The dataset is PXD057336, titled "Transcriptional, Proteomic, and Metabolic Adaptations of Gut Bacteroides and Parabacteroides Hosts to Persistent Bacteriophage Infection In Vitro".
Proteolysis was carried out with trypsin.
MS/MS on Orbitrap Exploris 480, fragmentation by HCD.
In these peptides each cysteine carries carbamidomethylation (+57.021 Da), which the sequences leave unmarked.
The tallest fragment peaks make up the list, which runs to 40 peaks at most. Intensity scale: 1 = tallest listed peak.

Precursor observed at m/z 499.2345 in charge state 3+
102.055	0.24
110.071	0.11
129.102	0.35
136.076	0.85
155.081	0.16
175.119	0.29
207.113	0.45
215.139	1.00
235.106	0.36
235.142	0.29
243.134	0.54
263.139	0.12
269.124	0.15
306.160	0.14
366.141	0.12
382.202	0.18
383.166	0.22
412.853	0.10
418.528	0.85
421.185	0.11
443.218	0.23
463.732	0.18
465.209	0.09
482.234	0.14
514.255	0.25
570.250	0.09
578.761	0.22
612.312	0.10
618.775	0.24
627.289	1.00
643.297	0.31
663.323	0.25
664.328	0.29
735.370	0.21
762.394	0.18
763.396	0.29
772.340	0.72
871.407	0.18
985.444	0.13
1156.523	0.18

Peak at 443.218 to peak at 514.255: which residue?
With a residue mass of 71.037, alanine (A) matches the gap of 71.037.

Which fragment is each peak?
- y1 +R, 175.12
- y2 +M, 306.16
- y3 +H, 443.22
- y4 +A, 514.26
- y5 +E, 643.30
- y6 +E, 772.34
- y7 +V, 871.41
- y8 +N, 985.44
- y10 +GN, 1156.52
- y10++, 578.76
- y11++ +P, 627.29
- y11+++, 418.53
- b2 +IE, 243.13
- y10-NH3++, 570.25
- y11-NH3++, 618.78
- a2, 215.14
- internal-PG, 155.08
- internal-PGN, 269.12
- internal-PGNN, 383.17
- internal-PGNNV, 482.23
- imm(E), 102.06
- imm(H), 110.07

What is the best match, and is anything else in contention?
IEPGNNVEEAHMR - near certain, 99%